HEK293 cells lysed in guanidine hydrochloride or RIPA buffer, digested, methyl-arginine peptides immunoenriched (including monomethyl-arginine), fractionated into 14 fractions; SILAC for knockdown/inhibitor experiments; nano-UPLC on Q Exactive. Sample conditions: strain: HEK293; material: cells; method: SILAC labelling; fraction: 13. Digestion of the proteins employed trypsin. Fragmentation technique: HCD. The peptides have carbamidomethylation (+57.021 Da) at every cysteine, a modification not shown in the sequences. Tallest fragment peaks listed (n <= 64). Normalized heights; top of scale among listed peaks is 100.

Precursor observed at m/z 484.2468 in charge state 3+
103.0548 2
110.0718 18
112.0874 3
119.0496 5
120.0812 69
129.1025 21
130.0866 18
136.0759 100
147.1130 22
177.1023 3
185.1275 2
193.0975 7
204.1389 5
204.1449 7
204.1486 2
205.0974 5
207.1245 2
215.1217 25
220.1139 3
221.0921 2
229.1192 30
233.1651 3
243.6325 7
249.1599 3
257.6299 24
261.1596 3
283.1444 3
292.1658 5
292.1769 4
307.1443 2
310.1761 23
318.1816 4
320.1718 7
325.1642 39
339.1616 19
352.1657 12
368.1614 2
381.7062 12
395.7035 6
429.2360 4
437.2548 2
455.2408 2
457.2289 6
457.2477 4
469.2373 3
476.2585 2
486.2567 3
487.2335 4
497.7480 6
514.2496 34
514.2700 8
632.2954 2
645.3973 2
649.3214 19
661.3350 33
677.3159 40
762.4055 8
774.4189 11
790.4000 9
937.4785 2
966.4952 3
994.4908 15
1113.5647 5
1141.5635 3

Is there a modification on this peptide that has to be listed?
None to report.

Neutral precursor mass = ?
1449.719 Da, i.e. (m/z − 1.00728) × 3.

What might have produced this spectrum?
1) RYHGYIFGFYK: 99%

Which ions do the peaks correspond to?
Imm-Y 136.0759 | Imm-F 120.0812 | b(5) 677.3159 | b(4) 514.2496 | y(5) 661.3350 | b(3)++ 229.1192 | b(4)++ 257.6299 | y(2) 310.1761 | y(1) 147.1130 | y(1)-H2O 129.1025 | a(5) 649.3214 | b(5)++ 339.1616 | y(1)-NH3 130.0866 | Imm-H 110.0718 | b(8) 994.4908 | FGF internal 352.1657 | y(6) 774.4189 | b(6) 790.4000 | y(4) 514.2700 | a(6) 762.4055 | b(2) 320.1718 | GY-CO internal 193.0975 | b(3) 457.2289 | b(6)++ 395.7035 | b(8)++ 497.7480 | y(2)-H2O 292.1658 | a(9) 1113.5647 | FG internal 205.0974 | IFG internal 318.1816 | a(3) 429.2360 | y(3) 457.2477 | a(2) 292.1769 | FG-CO internal 177.1023 | IF-CO internal 233.1651 | a(4) 486.2567 | a(8) 966.4952 | IF internal 261.1596 | b(7)++ 469.2373 | Imm-R-NH3 112.0874 | b(3)-H2O++ 220.1139 | b(9) 1141.5635 | GY internal 221.0921 | GFY internal 368.1614

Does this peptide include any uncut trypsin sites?
1, on the C-terminal side of R1.

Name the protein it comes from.
Beta-hexosaminidase subunit beta (HEXB, P07686), residues 100 to 110.